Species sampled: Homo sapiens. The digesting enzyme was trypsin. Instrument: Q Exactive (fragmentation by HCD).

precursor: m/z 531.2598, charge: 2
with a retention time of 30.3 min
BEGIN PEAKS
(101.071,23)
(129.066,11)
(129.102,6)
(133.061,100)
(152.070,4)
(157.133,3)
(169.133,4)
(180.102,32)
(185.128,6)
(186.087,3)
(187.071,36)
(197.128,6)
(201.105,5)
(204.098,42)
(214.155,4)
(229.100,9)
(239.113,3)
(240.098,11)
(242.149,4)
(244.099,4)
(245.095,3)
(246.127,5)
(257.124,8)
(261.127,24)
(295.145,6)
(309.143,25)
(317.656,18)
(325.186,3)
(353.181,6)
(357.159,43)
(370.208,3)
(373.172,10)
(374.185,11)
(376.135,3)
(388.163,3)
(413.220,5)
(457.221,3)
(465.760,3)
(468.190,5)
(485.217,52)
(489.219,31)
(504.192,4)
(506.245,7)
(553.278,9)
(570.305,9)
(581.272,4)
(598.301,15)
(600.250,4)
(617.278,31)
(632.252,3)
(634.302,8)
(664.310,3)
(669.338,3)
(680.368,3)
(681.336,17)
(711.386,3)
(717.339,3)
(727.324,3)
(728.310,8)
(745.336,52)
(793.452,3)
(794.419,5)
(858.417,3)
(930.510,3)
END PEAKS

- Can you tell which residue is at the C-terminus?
  Asparagine, written N.

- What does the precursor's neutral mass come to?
  The m/z less the proton mass (1.00728), all multiplied by 2, is 1060.505 Da.

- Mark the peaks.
  133.061 → y1
204.098 → y2
261.127 → b2
489.219 → b4
617.278 → b5
745.336 → b6
858.417 → b7
186.087 → y2-H2O
187.071 → y2-NH3
197.128 → b2-CH4SO
553.278 → b5-CH4SO
600.250 → b5-NH3
681.336 → b6-CH4SO
727.324 → b6-H2O
728.310 → b6-NH3
794.419 → b7-CH4SO
717.339 → a6
157.133 → IA-CO internal
185.128 → IA internal
201.105 → PM-CO internal
214.155 → QI-CO internal
229.100 → PM internal
242.149 → QI internal
245.095 → M[+15.9949]P internal
257.124 → QQ internal
357.159 → PMQ internal
370.208 → QQI internal
376.135 → M[+15.9949]PM internal
388.163 → MQQ internal
485.217 → PMQQ internal
504.192 → M[+15.9949]PMQ internal
598.301 → PMQQI internal
669.338 → PMQQIA internal
101.071 → immonium Q

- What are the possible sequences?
  LM[+15.9949]PMQQIAN (confidence 98%)

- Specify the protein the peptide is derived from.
  Succinyl-CoA:3-ketoacid coenzyme A transferase 1, mitochondrial (OXCT1, P55809), residues 512 to 520.

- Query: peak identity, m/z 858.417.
  For m/z 858.417, the assignment is b7: the first 7 residues (LMPMQQI), charge 1+.

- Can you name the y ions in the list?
  y1 and y2.

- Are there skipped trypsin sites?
  Missed sites: 0.